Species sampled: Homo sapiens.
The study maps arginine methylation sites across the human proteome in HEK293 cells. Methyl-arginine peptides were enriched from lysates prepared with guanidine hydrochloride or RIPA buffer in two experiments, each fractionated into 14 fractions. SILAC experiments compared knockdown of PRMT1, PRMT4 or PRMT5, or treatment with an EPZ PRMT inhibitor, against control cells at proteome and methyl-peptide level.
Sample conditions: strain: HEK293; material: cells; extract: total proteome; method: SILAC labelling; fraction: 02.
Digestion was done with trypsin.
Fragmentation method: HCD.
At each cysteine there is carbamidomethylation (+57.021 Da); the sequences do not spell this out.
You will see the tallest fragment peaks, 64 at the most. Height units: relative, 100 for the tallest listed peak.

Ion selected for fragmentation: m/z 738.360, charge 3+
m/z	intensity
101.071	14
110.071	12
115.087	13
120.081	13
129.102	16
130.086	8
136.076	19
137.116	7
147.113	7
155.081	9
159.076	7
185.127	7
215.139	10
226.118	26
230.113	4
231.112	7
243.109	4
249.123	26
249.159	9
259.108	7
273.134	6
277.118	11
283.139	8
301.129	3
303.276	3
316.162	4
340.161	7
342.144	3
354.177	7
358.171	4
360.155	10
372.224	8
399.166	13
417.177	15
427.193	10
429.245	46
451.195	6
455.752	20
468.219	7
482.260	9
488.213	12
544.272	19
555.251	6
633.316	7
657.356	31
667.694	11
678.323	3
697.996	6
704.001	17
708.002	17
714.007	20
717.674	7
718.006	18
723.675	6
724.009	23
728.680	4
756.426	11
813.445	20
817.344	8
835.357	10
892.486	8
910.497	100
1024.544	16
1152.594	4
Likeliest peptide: EFTGAQSGGPQQNPGVLDGPQK at M+1
Estimated confidence: probable, 90%
Also possible: none
PTMs: none; Monoisotopic mass: 2211.0556 Da; Matched intensity: 66%; Order not fixed by the main ion series: E1-F2, T3-G9, P10-Q11, P20-Q21
Fragment ions: 101.071: immonium Q, 120.081: immonium F, 129.102: y1-H2O, 130.086: y1-NH3, 147.113: y1, 155.081: internal GP, 159.076: internal TG, 226.118: internal PQ, 230.113: internal TGA, 243.109: internal QN, 249.123: a2, 259.108: b2-H2O, 277.118: b2, 283.139: internal GPQ, 340.161: internal QNP, 354.177: internal PQQ, 358.171: internal TGAQ, 360.155: b3-H2O, 372.224: y3, 417.177: b4-H2O, 429.245: y4, 455.752: y9 2+, 468.219: internal PQQN, 482.260: internal PGVLD, 488.213: b5-H2O, 544.272: y5, 657.356: y6, 756.426: y7, 813.445: y8, 817.344: b9-H2O, 835.357: b9, 892.486: y9-H2O, 910.497: y9, 1024.544: y10, 1152.594: y11